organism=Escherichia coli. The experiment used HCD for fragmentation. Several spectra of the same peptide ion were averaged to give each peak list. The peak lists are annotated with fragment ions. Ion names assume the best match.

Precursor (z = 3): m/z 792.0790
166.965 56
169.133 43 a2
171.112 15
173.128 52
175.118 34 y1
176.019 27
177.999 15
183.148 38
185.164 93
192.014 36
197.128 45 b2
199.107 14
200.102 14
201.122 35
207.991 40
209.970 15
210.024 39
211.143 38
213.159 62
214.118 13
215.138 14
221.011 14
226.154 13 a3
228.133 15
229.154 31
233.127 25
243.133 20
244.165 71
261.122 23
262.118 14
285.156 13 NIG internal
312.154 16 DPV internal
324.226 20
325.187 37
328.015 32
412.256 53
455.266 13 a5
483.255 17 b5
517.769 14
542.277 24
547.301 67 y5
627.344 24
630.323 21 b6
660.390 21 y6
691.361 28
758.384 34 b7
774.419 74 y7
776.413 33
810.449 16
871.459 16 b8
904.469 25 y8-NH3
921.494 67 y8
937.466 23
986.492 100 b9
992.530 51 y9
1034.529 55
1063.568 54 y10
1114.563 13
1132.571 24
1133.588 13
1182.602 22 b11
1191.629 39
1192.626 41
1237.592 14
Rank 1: VPGTQFQLDPVQ[+0.9840]AAFNIGAMIR
Probability correct: 99%
Modifications: deamidation on Q12
Formula: C107H168N28O31S
Calculated mass: 2373.2151 Da
Intensity explained: 36%
Cleavages seen: 14 of 21
Protein: 2-methylcitrate dehydratase (prpD, P77243)
Species: Escherichia coli
Residues the ladder does not order: V1-P2, G3-Q5, P10-V11, G18-I21